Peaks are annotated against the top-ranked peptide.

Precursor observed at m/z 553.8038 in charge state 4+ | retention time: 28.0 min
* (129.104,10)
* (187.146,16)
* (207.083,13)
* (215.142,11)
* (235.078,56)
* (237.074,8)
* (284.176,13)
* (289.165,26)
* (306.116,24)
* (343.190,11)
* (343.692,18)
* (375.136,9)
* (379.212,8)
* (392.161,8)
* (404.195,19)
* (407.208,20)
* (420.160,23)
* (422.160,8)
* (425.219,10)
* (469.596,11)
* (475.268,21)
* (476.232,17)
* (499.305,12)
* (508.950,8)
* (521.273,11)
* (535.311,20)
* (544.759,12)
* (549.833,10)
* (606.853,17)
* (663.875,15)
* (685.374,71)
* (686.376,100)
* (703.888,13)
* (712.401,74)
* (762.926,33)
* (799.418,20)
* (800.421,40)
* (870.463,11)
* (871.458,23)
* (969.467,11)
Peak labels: y9 2+ = 499.305; y10 2+ +T = 549.833; y11 2+ +N = 606.853; y12 2+ +N = 663.875; y13 2+ +P = 712.401; y13 3+ = 475.268; y14 2+ +T = 762.926; y14 3+ = 508.950; b2 +LT = 215.142; y13-NH3 2+ = 703.888; a2 = 187.146
Suggested sequence: LTDGTTVTPNNTASRPSKPVR 90%
Modifications: none | Theoretical neutral mass: 2211.1608 Da | Mass error: +11.4 ppm | Intensity explained: 27% | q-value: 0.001

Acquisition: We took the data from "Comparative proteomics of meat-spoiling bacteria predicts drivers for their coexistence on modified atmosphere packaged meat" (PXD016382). The sample: material: bacterial cells; medium: meat simulation medium; time: exponential growth phase. Proteins were subjected to digestion with trypsin. Instrument: Q Exactive HF-X; fragmentation: HCD.